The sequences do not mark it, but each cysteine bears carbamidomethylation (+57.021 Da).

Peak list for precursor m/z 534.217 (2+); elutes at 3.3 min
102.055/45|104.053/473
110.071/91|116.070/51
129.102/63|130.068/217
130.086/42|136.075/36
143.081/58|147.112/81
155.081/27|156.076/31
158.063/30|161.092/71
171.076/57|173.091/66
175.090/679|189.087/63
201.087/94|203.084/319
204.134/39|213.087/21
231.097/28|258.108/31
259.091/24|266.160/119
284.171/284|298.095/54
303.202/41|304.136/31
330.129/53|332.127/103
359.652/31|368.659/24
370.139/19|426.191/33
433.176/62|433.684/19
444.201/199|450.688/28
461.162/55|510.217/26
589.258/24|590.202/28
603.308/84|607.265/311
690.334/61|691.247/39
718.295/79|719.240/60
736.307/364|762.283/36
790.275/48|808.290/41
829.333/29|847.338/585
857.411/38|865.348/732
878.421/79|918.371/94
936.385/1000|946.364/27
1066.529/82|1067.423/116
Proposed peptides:
1. MAEEYCHK - near certain
PTMs: only the fixed ones
Chemical formula: C44H66N12O15S2
Theoretical neutral mass: 1066.4212 Da
Intensity explained: 81%
Bonds covered: 7 of 7
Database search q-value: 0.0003
Neutral mass: 1066.419 Da
Order not fixed by the main ion series: none
Fragment assignments:
- Imm-E, 102.055
- Imm-M, 104.053
- Imm-H, 110.071
- y1-H2O, 129.102
- y1-NH3, 130.086
- Imm-Y, 136.075
- y1, 147.112
- int. AE-CO, 173.091
- a2, 175.090
- int. AE, 201.087
- b2, 203.084
- int. EE-CO, 231.097
- int. EE, 259.091
- y2-H2O, 266.160
- y2, 284.171
- int. CH, 298.095
- y4++, 304.136
- int. AEE, 330.129
- b3, 332.127
- y5-H2O++, 359.652
- y5++, 368.659
- y3-H2O, 426.191
- y6++, 433.176
- y3, 444.201
- int. YCH, 461.162
- int. EYCH, 590.202
- y4, 607.265
- y5-H2O, 718.295
- y5, 736.307
- y6-H2O, 847.338
- y6, 865.348
- y7-H2O, 918.371
- y7, 936.385
- parent, 1067.423

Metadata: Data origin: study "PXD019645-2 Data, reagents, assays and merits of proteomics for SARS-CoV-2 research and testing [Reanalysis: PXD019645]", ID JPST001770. The digest was prepared with trypsin. Tandem mass spectra were obtained on Orbitrap Fusion Lumos.